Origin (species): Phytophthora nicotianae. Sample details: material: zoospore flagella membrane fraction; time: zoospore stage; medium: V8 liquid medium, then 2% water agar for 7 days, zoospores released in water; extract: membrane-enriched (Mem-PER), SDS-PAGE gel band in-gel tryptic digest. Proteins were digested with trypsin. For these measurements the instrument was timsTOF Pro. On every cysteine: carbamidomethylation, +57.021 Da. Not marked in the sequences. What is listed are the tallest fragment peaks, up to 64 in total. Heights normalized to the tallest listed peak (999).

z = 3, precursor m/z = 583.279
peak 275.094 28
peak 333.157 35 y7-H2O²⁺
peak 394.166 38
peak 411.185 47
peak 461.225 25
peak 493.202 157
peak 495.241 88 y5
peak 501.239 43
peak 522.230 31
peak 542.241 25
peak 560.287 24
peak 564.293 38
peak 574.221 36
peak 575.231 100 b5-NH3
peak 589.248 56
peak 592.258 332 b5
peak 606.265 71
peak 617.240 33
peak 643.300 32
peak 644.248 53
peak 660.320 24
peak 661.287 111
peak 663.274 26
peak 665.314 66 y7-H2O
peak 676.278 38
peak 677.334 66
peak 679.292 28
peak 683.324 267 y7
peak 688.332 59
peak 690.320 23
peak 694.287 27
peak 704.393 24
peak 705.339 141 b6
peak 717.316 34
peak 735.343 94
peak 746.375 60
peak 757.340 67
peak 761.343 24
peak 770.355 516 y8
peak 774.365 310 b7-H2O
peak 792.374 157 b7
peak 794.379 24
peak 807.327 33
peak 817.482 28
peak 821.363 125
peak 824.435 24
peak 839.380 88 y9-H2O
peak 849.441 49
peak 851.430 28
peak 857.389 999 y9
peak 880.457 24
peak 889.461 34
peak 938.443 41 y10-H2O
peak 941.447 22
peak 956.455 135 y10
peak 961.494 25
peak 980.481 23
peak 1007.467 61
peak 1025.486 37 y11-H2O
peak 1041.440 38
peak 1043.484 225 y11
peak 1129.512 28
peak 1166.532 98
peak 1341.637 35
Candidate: VCNFAISVSSTSSSSSK, probability 99%
Modifications: only the fixed ones
Chemical formula: C71H118N20O29S
Bond coverage: 7 of 16
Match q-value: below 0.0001
Observed mass: 1746.815 Da